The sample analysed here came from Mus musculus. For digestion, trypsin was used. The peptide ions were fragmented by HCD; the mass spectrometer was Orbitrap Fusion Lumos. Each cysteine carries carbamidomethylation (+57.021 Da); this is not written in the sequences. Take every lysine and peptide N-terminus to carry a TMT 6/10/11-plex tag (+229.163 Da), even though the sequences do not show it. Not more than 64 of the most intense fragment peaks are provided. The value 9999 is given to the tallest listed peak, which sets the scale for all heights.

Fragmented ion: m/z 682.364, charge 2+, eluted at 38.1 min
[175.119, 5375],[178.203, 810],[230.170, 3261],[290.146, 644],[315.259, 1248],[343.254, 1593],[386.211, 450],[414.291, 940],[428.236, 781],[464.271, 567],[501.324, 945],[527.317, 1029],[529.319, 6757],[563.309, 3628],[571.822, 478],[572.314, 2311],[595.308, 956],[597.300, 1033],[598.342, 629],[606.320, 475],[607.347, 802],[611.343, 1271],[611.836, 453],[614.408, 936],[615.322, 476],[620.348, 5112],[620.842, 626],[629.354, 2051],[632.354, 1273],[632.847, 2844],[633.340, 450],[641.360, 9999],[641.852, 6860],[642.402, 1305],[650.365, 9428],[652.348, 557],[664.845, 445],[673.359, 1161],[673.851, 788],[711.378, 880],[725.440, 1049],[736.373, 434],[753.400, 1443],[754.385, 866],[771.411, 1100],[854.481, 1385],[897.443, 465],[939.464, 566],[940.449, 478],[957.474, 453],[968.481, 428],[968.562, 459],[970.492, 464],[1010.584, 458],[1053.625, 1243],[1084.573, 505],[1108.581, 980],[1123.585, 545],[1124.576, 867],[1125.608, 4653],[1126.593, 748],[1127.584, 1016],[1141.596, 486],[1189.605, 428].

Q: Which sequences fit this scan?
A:
1. LADLM[Oxidation]ERDR [high, 99%]

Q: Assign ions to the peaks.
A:
- y1+, 175.119
- cleaved tag, 230.170
- y2+, 290.146
- a1+, 315.259
- b1+, 343.254
- b2+, 414.291
- y3-H2O+, 428.236
- a3+, 501.324
- b3+, 529.319
- b8++, 595.308
- a4+, 614.408
- b4+, 642.402
- parent-CH4SO++, 650.365
- parent-H2O++, 673.359
- parent-NH3++, 673.851
- b5-CH4SO+, 725.440
- y6-CH4SO+, 771.411
- b6-CH4SO+, 854.481
- y8-CH4SO+, 957.474
- b7-CH4SO+, 1010.584
- b8-CH4SO+, 1125.608
- b8+, 1189.605